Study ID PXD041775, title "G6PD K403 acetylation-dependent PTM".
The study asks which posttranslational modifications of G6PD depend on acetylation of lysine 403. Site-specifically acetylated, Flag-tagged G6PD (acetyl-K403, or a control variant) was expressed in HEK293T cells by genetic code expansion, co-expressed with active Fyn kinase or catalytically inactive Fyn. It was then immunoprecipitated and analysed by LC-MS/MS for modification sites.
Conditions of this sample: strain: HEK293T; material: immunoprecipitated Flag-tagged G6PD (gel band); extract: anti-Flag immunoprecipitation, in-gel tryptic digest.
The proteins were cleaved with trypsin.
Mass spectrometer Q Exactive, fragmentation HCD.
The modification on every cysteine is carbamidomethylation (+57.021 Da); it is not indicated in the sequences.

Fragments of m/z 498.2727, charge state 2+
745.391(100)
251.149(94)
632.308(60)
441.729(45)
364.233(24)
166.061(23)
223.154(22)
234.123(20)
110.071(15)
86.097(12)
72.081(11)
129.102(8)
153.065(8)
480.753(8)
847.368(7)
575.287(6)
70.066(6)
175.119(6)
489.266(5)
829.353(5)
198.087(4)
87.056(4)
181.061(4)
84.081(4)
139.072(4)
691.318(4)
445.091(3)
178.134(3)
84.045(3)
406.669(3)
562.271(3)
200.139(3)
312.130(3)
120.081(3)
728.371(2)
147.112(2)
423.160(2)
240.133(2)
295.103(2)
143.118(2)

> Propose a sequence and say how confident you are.
1. LHLGSQANR, probability 99%

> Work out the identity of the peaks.
y1 175.119
y5 575.287
y6 632.308
y7 745.391
y8(2+) 441.729
b2 251.149
b3 364.233
y7-NH3 728.371
a2 223.154
precursor-H2O(2+) 489.266
imm Q-NH3 84.045
imm L/I 86.097
imm N 87.056
imm H 110.071

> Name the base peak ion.
Assignment for m/z 745.391: y7, i.e. the last 7 residues (LGSQANR), charge 1+.

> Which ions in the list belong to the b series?
b2 and b3.